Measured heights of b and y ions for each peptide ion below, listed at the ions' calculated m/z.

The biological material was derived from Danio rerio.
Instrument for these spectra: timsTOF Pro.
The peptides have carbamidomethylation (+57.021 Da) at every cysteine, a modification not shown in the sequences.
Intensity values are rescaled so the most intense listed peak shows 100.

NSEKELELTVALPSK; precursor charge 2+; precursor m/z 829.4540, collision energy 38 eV
331.125   46.1 (b3+)
331.198   30.8 (y3+)
444.282   37.5 (y4+)
459.220   51.9 (b4+)
515.319   10.6 (y5+)
588.262   100.0 (b5+)
614.387   9.6 (y6+)
701.346   61.5 (b6+)
715.435   21.2 (y7+)
828.519   60.6 (y8+)
830.389   55.8 (b7+)
943.473   66.4 (b8+)
957.562   91.4 (y9+)
1044.521   44.2 (b9+)
1070.646   20.2 (y10+)
1143.589   62.5 (b10+)
1199.688   8.7 (y11+)
1214.626   49.0 (b11+)
1327.710   10.6 (b12+)
1327.783   19.2 (y12+)
1511.795   8.7 (b14+)

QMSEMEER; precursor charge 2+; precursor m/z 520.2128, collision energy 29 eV
260.106   27.8 (b2+)
304.162   36.6 (y2+)
433.204   58.7 (y3+)
564.245   93.3 (y4+)
607.221   9.8 (b5+)
693.287   26.8 (y5+)
780.319   100.0 (y6+)
911.360   31.4 (y7+)

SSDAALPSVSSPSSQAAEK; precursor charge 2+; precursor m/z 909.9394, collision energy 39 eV
290.098   64.8 (b3+)
347.193   30.8 (y3+)
361.135   25.3 (b4+)
432.173   100.0 (b5+)
545.257   19.8 (b6+)
546.288   38.5 (y5+)
642.309   54.9 (b7+)
817.405   49.4 (y8+)
828.410   53.9 (b9+)
904.437   61.5 (y9+)
915.442   39.6 (b10+)
991.469   22.0 (y10+)
1274.622   26.4 (y13+)

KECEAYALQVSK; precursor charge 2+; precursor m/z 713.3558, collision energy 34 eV
234.145   68.4 (y2+)
333.213   94.7 (y3+)
418.175   15.8 (b3+)
461.272   93.0 (y4+)
547.218   43.8 (b4+)
574.356   38.6 (y5+)
618.255   56.2 (b5+)
645.393   35.1 (y6+)
781.319   98.2 (b6+)
808.456   64.9 (y7+)
852.356   100.0 (b7+)
879.493   93.0 (y8+)
965.440   31.6 (b8+)
1093.498   17.5 (b9+)

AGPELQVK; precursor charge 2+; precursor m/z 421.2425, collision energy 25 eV
226.119   6.1 (b3+)
246.181   38.5 (y2+)
374.240   41.9 (y3+)
468.245   28.4 (b5+)
487.324   100.0 (y4+)
596.304   21.6 (b6+)
616.366   64.8 (y5+)
695.372   28.4 (b7+)
713.419   19.6 (y6+)
770.441   7.4 (y7+)

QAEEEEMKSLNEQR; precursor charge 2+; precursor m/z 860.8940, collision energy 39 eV
303.178   48.8 (y2+)
432.220   39.5 (y3+)
458.188   47.7 (b4+)
546.263   23.3 (y4+)
587.231   39.5 (b5+)
659.347   73.2 (y5+)
716.273   48.8 (b6+)
746.379   100.0 (y6+)
847.314   47.7 (b7+)
874.474   33.7 (y7+)
975.409   12.8 (b8+)
1005.515   48.8 (y8+)
1062.441   10.5 (b9+)
1134.557   12.8 (y9+)
1263.600   31.4 (y10+)